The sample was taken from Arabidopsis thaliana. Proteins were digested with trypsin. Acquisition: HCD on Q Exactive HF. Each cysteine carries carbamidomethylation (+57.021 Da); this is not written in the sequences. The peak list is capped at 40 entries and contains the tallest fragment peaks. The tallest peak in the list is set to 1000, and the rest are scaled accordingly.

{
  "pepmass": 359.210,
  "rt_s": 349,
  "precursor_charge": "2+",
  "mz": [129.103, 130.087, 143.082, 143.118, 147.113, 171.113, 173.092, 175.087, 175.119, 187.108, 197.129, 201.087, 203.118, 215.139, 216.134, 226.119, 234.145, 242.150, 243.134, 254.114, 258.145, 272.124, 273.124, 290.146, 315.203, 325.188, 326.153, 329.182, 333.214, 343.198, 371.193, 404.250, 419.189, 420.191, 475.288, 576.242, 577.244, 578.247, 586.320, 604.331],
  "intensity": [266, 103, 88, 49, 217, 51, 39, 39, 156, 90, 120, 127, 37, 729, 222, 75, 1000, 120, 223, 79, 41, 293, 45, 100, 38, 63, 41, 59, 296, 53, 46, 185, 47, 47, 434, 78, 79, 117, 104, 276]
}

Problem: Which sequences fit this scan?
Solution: {"LEAAVSK": "99%"}

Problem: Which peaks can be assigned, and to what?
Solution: 147.113 = y_1, 234.145 = y_2, 333.214 = y_3, 404.250 = y_4, 475.288 = y_5, 604.331 = y_6, 243.134 = b_2, 129.103 = y_1-18, 130.087 = y_1-17, 216.134 = y_2-18, 315.203 = y_3-18, 586.320 = y_6-18, 215.139 = a_2, 143.082 = internal AA, 143.118 = internal AV-28, 171.113 = internal AV, 173.092 = internal EA-28, 187.108 = internal VS, 201.087 = internal EA, 242.150 = internal AAV, 254.114 = internal EAA-18, 258.145 = internal AVS, 272.124 = internal EAA, 329.182 = internal AAVS, 371.193 = internal EAAV

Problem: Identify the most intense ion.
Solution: The peak at m/z 234.145 comes from y_2, that is, the last 2 residues (SK), charge 1+.

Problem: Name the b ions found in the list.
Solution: b2.

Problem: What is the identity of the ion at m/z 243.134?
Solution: m/z 243.134 corresponds to b_2, i.e. the first 2 residues (LE), charge 1+.